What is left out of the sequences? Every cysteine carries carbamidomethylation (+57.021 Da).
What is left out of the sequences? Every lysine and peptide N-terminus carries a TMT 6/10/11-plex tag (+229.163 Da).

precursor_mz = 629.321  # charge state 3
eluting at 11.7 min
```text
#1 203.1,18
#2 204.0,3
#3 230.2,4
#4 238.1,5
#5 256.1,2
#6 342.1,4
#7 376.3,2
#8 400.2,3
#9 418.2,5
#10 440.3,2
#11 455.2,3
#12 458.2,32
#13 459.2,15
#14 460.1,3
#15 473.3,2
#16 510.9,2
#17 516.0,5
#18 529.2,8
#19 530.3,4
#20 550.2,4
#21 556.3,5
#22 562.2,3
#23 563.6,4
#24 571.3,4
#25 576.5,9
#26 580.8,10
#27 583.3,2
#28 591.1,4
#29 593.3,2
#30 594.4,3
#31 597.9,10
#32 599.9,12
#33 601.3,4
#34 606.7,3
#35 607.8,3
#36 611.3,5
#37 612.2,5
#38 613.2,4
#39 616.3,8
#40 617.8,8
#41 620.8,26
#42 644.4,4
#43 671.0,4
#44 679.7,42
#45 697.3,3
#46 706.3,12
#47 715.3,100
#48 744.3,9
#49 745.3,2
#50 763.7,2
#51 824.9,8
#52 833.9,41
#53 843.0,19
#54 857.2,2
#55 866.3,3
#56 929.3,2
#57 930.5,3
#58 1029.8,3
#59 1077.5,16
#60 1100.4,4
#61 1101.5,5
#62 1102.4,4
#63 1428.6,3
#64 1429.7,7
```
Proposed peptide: STPTQGQTQQAAPSAPS
Probability correct: 99%
Alternative assignments: nothing close
Mods: only the fixed ones; Chemical formula: C75[13C]4H129N22[15N]O30; Bonds covered: 7 of 16; Source protein: Protein sidekick-2 (SDK2, Q58EX2); Residues: 1712-1728; Organism: Homo sapiens; Peptide ends: one end was not made by the enzyme
Peak assignments:
```text
#1 203.1,18 <y2>
#2 204.0,3 <?>
#3 230.2,4 <?>
#4 238.1,5 <?>
#5 256.1,2 <y3-H2O>
#6 342.1,4 <?>
#7 376.3,2 <?>
#8 400.2,3 <b2-H2O>
#9 418.2,5 <b2>
#10 440.3,2 <?>
#11 455.2,3 <?>
#12 458.2,32 <y5>
#13 459.2,15 <?>
#14 460.1,3 <?>
#15 473.3,2 <?>
#16 510.9,2 <?>
#17 516.0,5 <?>
#18 529.2,8 <y6>
#19 530.3,4 <y6+i>
#20 550.2,4 <?>
#21 556.3,5 <?>
#22 562.2,3 <?>
#23 563.6,4 <?>
#24 571.3,4 <?>
#25 576.5,9 <?>
#26 580.8,10 <?>
#27 583.3,2 <?>
#28 591.1,4 <?>
#29 593.3,2 <?>
#30 594.4,3 <?>
#31 597.9,10 <?>
#32 599.9,12 <?>
#33 601.3,4 <?>
#34 606.7,3 <?>
#35 607.8,3 <?>
#36 611.3,5 <?>
#37 612.2,5 <?>
#38 613.2,4 <?>
#39 616.3,8 <b4>
#40 617.8,8 <?>
#41 620.8,26 <?>
#42 644.4,4 <?>
#43 671.0,4 <?>
#44 679.7,42 <b11(2+)>
#45 697.3,3 <?>
#46 706.3,12 <b12-H2O(2+) or b12-NH3(2+)>
#47 715.3,100 <b12(2+)>
#48 744.3,9 <b5>
#49 745.3,2 <b5+i>
#50 763.7,2 <?>
#51 824.9,8 <?>
#52 833.9,41 <?>
#53 843.0,19 <?>
#54 857.2,2 <?>
#55 866.3,3 <?>
#56 929.3,2 <b7>
#57 930.5,3 <?>
#58 1029.8,3 <?>
#59 1077.5,16 <?>
#60 1100.4,4 <?>
#61 1101.5,5 <?>
#62 1102.4,4 <?>
#63 1428.6,3 <b12>
#64 1429.7,7 <?>
```

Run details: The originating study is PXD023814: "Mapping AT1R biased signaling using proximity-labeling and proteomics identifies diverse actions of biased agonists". The biological source of the sample is Homo sapiens. Experimental condition: material: cells (streptavidin-enriched proximity-labeled proteins); genotype: doxycycline-inducible AT1R-APEX overexpression; extract: biotin-streptavidin enrichment; method: TMT multiplexed labeling, Orbitrap. The digesting enzyme was trypsin. Tandem mass spectra were obtained by CID. Low-resolution MS/MS; allow 0.5 m/z on fragment masses.